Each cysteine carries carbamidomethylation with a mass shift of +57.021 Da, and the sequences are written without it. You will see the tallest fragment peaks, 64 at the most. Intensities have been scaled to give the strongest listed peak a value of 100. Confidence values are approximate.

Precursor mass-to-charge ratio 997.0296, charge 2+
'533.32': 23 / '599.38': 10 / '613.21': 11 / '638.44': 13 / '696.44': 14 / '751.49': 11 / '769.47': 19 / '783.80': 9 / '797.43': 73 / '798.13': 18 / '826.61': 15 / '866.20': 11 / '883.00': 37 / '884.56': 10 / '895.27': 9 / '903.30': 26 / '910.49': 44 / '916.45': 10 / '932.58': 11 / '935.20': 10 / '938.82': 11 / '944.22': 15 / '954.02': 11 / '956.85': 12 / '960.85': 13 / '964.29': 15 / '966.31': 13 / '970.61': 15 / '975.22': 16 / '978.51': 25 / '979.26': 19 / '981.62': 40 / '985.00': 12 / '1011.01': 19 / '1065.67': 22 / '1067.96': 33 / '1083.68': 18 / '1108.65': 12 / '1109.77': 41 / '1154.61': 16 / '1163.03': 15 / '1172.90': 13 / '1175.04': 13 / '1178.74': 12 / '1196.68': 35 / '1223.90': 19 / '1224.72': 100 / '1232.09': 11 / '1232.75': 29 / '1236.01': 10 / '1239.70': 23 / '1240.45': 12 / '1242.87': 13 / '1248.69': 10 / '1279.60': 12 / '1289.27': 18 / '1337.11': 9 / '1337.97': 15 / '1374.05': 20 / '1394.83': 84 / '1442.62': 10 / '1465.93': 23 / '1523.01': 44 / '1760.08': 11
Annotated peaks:
mz,ion
533.32,y5
599.38,b6
613.21,y11(2+)
638.44,b7-H2O
696.44,y6
751.49,b8-H2O
769.47,b8
797.43,y7
826.61,y16(2+)
883.00,y17(2+)
884.56,b9
910.49,y8
932.58,y18(2+)
981.62,y9
1065.67,b11-H2O
1083.68,b11
1109.77,y10
1178.74,b12-H2O
1196.68,b12
1224.72,y11
1279.60,b13-H2O
1337.97,y12
1394.83,y13
1465.93,y14
1523.01,y15
1760.08,b17
Suggested sequence: EVLEGAGLDQAITYSLVSK
Confidence: very high
Calculated mass: 1992.0415 Da; Precursor error: +1.6 ppm; Order not shown by the fragments: S15-V17, S18-K19

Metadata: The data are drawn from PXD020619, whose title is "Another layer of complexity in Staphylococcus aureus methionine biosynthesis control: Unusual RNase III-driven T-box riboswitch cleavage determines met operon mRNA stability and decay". Source species: Staphylococcus aureus subsp. aureus str. Newman. Digestion was done with trypsin. The data were collected using CID fragmentation. Expect fragment mass errors of up to 0.5 m/z.